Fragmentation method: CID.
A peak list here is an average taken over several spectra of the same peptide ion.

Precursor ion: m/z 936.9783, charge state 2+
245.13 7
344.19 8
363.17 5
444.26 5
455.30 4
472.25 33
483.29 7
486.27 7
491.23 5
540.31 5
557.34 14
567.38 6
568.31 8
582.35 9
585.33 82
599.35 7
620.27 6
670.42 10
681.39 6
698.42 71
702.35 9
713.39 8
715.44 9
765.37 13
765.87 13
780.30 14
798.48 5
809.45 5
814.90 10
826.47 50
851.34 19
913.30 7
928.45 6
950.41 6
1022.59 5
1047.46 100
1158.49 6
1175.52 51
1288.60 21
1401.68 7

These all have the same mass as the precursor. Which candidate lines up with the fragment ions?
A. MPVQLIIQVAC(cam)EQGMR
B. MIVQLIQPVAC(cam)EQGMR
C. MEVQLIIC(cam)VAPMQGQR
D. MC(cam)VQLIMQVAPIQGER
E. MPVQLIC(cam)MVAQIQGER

B, which is MIVQLIQPVAC(cam)EQGMR.

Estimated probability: 99%
Ion assignments:
245.13  b2
344.19  b3
363.17  y3
444.26  a4
472.25  b4
483.29  internal QLIQ
491.23  y4
557.34  a5
568.31  b5-NH3
585.33  b5
620.27  y5
670.42  a6
681.39  b6-NH3
698.42  b6
765.37  y13++
765.87  y13++ isotope
780.30  y6
798.48  a7
809.45  b7-NH3
814.90  y14++
826.47  b7
851.34  y7
928.45  parent-NH3++
950.41  y8
1022.59  b9
1047.46  y9
1158.49  y10-NH3
1175.52  y10
1288.60  y11
1401.68  y12